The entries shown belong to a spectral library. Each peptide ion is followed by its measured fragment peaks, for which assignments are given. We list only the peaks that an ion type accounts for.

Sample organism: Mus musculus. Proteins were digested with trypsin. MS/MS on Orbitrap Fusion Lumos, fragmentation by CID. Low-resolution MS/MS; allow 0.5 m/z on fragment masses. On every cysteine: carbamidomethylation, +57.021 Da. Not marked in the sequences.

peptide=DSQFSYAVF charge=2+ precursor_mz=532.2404
[166.2,211] = y1
[265.2,48] = y2
[336.2,272] = y3
[461.3,26] = b4-NH3
[478.2,106] = b4
[479.2,20] = b4 iso1
[499.3,181] = y4
[500.2,40] = y4 iso1
[523.2,213] = prec-H2O++
[547.2,33] = b5-H2O
[565.2,164] = b5
[566.2,28] = b5 iso1
[586.3,135] = y5
[587.3,26] = y5 iso1
[710.3,110] = b6-H2O
[728.3,404] = b6
[729.2,118] = b6 iso1
[733.5,39] = y6
[734.4,12] = y6 iso1
[799.3,102] = b7
[800.3,41] = b7 iso1
[880.4,60] = b8-H2O
[898.4,1000] = b8
[899.4,355] = b8 iso1
Match confidence: 0.99

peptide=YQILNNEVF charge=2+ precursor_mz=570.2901
[166.1,145] = y1
[405.3,139] = b3
[508.3,198] = y4
[509.3,69] = y4 iso1
[518.4,246] = b4
[519.3,68] = b4 iso1
[561.1,536] = prec-H2O++
[622.3,226] = y5
[623.3,52] = y5 iso1
[632.4,209] = b5
[633.3,62] = b5 iso1
[735.4,136] = y6
[736.3,62] = y6 iso1
[746.4,87] = b6
[875.4,217] = b7
[876.4,74] = b7 iso1
[957.5,132] = b8-NH3
[974.5,1000] = b8
[975.5,419] = b8 iso1
Match confidence: 0.99